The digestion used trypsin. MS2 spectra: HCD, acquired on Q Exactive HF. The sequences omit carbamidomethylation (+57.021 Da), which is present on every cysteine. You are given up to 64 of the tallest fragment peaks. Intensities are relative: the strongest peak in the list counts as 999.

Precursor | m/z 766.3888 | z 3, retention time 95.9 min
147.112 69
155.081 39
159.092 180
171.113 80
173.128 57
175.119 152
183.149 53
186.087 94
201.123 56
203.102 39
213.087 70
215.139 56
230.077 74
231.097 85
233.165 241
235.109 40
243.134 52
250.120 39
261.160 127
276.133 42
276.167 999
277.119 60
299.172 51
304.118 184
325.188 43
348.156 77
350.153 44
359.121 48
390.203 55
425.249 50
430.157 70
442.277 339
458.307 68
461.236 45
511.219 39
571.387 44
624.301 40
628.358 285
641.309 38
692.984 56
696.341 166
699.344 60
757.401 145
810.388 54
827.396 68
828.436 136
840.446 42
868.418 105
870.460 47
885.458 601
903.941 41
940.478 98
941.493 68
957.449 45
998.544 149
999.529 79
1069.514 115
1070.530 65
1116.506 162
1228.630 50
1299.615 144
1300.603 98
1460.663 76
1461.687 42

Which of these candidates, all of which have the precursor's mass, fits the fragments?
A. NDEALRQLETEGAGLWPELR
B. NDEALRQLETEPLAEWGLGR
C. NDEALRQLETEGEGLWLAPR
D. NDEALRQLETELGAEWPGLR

NDEALRQLETELGAEWPGLR, labeled D. A count of matched b and y ions gives 11 for A, 11 for B, 11 for C and 15 for D.

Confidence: secure, 99%
Matched peaks: internal PG 155.08 | W immonium 159.09 | internal LG 171.11 | y1+ 175.12 | internal ET-CO 203.10 | internal ET-H2O 213.09 | internal LE-CO 215.14 | b2+ 230.08 | internal ET 231.10 | internal LE 243.13 | b3+ 359.12 | y4-NH3+ 425.25 | b4+ 430.16 | y4+ 442.28 | y5+ 628.36 | b11-H2O++ 641.31 | b6+ 699.34 | y6+ 757.40 | b7+ 827.40 | y7+ 828.44 | y8+ 885.46 | b8+ 940.48 | y9+ 998.54 | y11+ 1228.63 | b11+ 1299.62